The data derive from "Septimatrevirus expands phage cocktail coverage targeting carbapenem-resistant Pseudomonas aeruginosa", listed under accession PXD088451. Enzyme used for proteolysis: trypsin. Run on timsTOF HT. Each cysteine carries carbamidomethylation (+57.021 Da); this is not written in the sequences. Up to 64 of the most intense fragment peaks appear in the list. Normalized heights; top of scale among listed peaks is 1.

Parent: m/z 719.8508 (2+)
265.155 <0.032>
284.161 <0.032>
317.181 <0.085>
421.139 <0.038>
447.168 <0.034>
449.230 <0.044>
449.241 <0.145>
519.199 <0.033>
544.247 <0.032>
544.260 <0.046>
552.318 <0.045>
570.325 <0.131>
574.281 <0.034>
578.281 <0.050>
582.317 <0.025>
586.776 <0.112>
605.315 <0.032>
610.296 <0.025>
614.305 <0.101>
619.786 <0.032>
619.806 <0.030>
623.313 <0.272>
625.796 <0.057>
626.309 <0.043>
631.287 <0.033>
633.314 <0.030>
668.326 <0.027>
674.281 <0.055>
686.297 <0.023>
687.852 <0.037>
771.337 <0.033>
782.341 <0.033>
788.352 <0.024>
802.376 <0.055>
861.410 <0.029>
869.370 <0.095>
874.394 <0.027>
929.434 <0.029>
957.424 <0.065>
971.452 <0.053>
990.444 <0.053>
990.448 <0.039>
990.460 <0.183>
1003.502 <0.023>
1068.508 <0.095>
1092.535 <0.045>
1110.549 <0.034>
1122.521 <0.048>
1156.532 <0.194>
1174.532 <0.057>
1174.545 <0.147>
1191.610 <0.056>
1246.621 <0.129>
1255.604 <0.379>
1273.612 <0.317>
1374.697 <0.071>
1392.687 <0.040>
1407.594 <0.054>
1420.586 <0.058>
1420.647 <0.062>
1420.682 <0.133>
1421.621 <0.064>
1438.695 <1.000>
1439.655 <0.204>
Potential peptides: {"TSKPGVSGM[Oxidation]EPSVF": 0.99}
Monoisotopic mass: 1437.6810 Da; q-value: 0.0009; Protein match: Uncharacterized protein (A0A6M4B9T0); Cleavage: one end was not made by the enzyme
Annotated peaks: 265.16 (y2) | 284.16 (internal PSV) | 317.18 (b3) | 421.14 (internal SGM[Oxidation]E) | 449.24 (y4) | 544.26 (b11 2+) | 552.32 (b6-H2O) | 570.33 (b6) | 578.28 (y5) | 687.85 (parent-CH4SO 2+) | 782.34 (y7) | 861.41 (b9) | 869.37 (y8) | 990.46 (b10) | 1110.55 (b12-CH4SO) | 1122.52 (y11) | 1156.53 (b12-H2O) | 1174.55 (b12) | 1255.60 (b13-H2O) | 1273.61 (b13) | 1438.70 (parent)